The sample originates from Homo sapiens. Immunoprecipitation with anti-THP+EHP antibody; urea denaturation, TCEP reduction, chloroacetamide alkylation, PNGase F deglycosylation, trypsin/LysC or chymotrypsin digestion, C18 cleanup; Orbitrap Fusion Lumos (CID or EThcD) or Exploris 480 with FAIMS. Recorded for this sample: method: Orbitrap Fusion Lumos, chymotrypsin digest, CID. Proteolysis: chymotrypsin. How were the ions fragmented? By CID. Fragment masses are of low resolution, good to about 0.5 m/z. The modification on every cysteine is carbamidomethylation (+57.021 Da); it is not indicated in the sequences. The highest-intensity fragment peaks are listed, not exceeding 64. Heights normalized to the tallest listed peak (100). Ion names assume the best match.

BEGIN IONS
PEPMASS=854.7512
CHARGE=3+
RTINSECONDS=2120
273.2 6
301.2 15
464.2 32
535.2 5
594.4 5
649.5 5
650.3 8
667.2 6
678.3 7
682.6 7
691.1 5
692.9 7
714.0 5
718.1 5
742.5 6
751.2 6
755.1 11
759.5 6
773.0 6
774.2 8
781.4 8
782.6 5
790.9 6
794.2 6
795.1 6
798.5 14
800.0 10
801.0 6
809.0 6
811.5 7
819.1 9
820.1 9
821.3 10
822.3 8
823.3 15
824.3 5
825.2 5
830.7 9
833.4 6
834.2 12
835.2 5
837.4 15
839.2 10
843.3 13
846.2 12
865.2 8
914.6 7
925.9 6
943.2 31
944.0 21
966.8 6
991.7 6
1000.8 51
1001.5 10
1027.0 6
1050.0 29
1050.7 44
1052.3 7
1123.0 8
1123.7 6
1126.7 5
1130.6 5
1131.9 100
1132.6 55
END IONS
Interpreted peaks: 273.2 (a2) | 301.2 (b2) | 464.2 (b3) | 650.3 (a5) | 678.3 (b5) | 682.6 (y11++) | 692.9 (b12++) | 755.1 (y19+++) | 798.5 (b14-H2O++) | 821.3 (y6) | 834.2 (b7) | 835.2 (b7 isotope) | 865.2 (y14++) | 914.6 (y15++) | 943.2 (y16++) | 1000.8 (y17++) | 1050.0 (y18++) | 1123.0 (y19-NH3++ or y19-H2O++) | 1131.9 (y19++)
Proposed peptide: NWYVDGVEVHNAKTKPREEQY (0.99)
Molecular formula: C114H168N32O36
Mass error: +0.7 ppm
Intensity explained: 47%
Backbone bonds with an ion: 9 of 20